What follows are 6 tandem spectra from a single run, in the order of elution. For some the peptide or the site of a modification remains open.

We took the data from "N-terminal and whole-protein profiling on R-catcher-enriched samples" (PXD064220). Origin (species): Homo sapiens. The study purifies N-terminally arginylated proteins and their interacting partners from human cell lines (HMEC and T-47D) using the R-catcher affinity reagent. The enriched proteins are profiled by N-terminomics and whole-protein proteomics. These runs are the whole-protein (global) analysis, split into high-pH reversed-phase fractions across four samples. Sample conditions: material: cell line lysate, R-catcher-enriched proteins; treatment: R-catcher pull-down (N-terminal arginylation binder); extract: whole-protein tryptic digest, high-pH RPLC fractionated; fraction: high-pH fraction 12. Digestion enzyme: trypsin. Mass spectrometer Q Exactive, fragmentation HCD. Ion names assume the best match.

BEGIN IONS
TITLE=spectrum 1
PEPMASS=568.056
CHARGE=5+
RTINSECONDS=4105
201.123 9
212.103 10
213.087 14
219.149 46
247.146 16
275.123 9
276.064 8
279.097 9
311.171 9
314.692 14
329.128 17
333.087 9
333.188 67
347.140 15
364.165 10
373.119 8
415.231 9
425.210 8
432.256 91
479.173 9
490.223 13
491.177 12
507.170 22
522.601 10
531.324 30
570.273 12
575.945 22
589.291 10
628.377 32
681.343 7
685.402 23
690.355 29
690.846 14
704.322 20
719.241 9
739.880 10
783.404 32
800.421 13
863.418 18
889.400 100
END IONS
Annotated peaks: y12++ at 690.355; y13++ at 739.880; y14++ at 783.404; y14+++ at 522.601; y15++ at 863.418; y15+++ at 575.945; b3 at 347.140; b4 at 507.170; b6 at 719.241; y4-NH3 at 425.210; y12-H2O++ at 681.343; b3-H2O at 329.128; a4 at 479.173; C(+57.02)PD internal at 373.119; PDYD internal at 491.177
Best candidate: C(+57.02)SVC(+57.02)PDYDLC(+57.02)SVC(+57.02)EGKGLHRGHTK via the M+1 peak
P(correct): 90%
Lower-ranked matches: -

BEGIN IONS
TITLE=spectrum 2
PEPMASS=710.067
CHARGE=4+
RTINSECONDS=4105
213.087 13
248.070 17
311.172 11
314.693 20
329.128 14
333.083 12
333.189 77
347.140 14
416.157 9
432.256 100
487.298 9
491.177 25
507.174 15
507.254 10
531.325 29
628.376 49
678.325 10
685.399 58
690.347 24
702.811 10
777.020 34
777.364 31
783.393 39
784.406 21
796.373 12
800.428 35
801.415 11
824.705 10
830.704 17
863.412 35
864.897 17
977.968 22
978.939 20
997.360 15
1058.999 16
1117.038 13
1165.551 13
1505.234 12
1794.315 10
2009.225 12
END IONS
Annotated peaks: y12++ at 690.347; y14++ at 783.393; y15++ at 863.412; y18++ at 1058.999; y20+++ at 777.020; b2 at 248.070; b3 at 347.140; b4 at 507.174; b3-H2O at 329.128; PDYD internal at 491.177
Best candidate: C(+57.02)SVC(+57.02)PDYDLC(+57.02)SVC(+57.02)EGKGLHRGHTK via the M+2 peak
P(correct): 90%
Lower-ranked matches: -

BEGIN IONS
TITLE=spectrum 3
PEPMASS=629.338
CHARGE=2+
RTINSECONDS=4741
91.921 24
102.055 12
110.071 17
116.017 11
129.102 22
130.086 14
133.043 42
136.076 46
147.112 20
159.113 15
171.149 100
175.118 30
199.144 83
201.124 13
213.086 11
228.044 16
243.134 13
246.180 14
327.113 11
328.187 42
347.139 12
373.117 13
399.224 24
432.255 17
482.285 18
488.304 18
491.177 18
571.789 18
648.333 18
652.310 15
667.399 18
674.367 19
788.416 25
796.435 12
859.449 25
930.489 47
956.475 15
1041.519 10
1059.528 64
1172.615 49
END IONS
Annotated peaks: no assignments
Best candidate: no peptide assigned

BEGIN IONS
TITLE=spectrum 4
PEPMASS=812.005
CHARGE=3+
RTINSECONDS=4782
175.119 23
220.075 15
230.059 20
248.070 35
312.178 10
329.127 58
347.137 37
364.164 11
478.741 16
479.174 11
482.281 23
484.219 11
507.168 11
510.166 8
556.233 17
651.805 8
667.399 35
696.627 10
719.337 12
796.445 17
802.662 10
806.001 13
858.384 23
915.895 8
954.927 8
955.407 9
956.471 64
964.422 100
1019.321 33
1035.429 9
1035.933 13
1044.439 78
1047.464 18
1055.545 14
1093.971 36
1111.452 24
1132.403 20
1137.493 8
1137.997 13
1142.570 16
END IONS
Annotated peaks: y1 at 175.119; y2 at 312.178; y4 at 482.281; y6 at 667.399; y7 at 796.445; y8 at 956.471; y8++ at 478.741; y9 at 1055.545; y10 at 1142.570; y11++ at 651.805; y14++ at 858.384; y15++ at 915.895; y16++ at 964.422; y17++ at 1044.439; y17+++ at 696.627; y18++ at 1093.971; y19++ at 1137.493; b2 at 248.070; b3 at 347.137; b4 at 507.168; b8 at 1019.321; b9 at 1132.403; y17-H2O++ at 1035.429; y17-NH3++ at 1035.933; b2-H2O at 230.059; b3-H2O at 329.127; a2 at 220.075; a4 at 479.174; precursor-H2O+++ at 806.001; y19++ 13C at 1137.997
Best candidate: C(+57.02)SVC(+57.02)PDYDLC(+57.02)SVC(+57.02)EGKGLHR plus a sodium ion in place of a proton (+21.982 Da), site not determined
P(correct): 90%
Lower-ranked matches: -

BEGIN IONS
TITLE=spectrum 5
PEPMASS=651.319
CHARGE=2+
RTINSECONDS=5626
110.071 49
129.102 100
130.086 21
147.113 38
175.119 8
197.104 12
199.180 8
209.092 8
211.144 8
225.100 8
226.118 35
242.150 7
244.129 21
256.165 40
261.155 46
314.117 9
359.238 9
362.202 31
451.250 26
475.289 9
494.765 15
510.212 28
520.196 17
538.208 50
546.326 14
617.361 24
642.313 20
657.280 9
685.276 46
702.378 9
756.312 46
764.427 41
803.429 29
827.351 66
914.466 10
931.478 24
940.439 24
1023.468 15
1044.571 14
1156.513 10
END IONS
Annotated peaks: y1 at 147.113; y2 at 261.155; y3 at 362.202; y4 at 475.289; y5 at 546.326; y6 at 617.361; y7 at 764.427; y8++ at 451.250; y9++ at 494.765; b3 at 314.117; b5 at 538.208; b6 at 685.276; b7 at 756.312; b8 at 827.351; b9 at 940.439; y1-H2O at 129.102; y1-NH3 at 130.086; y2-NH3 at 244.129; b5-H2O at 520.196; b10-H2O at 1023.468; a5 at 510.212; a6 at 657.280; precursor-H2O++ at 642.313; SH-CO internal at 197.104; SH internal at 225.100; AAL internal at 256.165; Imm-H at 110.071
Best candidate: C(+39.99)GLSHFAALTNK
P(correct): 70%
Lower-ranked matches: anything else, probability 30%

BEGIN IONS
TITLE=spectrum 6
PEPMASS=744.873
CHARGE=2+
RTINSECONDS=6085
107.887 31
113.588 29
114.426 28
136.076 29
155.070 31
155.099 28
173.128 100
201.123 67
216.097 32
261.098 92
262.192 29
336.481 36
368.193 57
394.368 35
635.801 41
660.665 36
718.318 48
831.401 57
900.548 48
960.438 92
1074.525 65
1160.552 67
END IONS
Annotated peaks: y6 at 718.318; y7 at 831.401; y8 at 960.438; y10 at 1160.552; b2 at 201.123; y11-H2O++ at 635.801; a2 at 173.128; QS internal at 216.097
Best candidate: TVQSLEIDLD(-18.01)SMR
P(correct): 15%
Lower-ranked matches: TVQSLEID(-18.01)LDSMR, probability 15%; anything else, probability 70%
The fragments leave the site open.